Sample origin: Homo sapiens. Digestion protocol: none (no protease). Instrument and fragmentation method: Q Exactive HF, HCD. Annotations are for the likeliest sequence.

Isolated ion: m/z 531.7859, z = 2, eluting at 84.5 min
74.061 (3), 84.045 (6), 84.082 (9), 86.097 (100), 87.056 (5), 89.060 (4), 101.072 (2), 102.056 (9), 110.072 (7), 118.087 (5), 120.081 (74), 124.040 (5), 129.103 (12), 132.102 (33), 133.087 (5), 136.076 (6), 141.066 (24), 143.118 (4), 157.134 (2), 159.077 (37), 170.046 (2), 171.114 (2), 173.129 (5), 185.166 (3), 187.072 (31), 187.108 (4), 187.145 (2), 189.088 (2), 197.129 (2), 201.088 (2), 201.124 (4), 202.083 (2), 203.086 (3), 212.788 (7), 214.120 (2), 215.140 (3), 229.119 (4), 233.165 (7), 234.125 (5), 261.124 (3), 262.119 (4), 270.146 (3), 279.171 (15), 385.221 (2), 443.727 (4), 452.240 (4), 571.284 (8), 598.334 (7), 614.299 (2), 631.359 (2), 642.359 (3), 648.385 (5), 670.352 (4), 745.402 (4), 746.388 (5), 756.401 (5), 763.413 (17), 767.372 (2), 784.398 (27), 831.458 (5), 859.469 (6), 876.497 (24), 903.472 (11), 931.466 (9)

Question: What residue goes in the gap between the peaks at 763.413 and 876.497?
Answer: The residue matching the gap of 113.084 is leucine or isoleucine (L/I), residue mass 113.084.

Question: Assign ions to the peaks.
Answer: y1 +L 132.102; y2 +F 279.171; y5 +RVN 648.385; y6 +D 763.413; y7 +L 876.497; b2 +GE 187.072; b5 +LDR 571.284; b6 +V 670.352; b7 +N 784.398; b8 +F 931.466; y5-NH3 631.359; y6-H2O 745.402; y6-NH3 746.388; y7-NH3 859.469; b7-NH3 767.372; a2 159.077; a6 642.359; a7 756.401; a8 903.472; internal-LD-CO 201.124; internal-VN 214.120; internal-LD 229.119; internal-NF-CO 234.125; internal-NF 262.119; internal-LDR 385.221; imm. E-H2O 84.045; imm. L/I 86.097; imm. N 87.056; imm. E 102.056; imm. F 120.081

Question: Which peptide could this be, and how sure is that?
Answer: GELDRVNFL 99%